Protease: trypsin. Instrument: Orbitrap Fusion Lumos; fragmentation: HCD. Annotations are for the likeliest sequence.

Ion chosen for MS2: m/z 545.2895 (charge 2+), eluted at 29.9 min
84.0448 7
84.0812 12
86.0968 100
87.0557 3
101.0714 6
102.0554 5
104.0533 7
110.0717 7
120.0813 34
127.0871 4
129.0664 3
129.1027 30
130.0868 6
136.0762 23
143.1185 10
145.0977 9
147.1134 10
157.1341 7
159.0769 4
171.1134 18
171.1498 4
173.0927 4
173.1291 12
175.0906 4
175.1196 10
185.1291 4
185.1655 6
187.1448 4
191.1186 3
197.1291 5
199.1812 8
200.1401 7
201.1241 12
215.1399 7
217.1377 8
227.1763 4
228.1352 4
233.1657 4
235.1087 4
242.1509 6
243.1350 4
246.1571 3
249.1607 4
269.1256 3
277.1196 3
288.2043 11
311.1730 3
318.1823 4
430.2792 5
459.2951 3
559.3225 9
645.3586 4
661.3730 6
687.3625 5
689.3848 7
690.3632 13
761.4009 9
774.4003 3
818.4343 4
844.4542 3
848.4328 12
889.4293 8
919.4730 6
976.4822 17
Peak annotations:
y1	175.1196
y2	246.1571
y4	430.2792
y5	559.3225
y6	690.3632
y7	761.4009
y8	848.4328
y9	919.4730
b2	171.1134
b3	242.1509
b4-H2O	311.1730
a2	143.1185
imm(E-H2O)	84.0448
imm(L/I)	86.0968
imm(E)	102.0554
imm(M)	104.0533
Potential peptides:
1. IGASAMEAIAR - 0.99
Molecular formula: C45H80N14O15S
Theoretical neutral mass: 1088.5648 Da
Mass error: -0.4 ppm
Intensity explained: 39%
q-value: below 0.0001
Precursor neutral mass: 1088.564 Da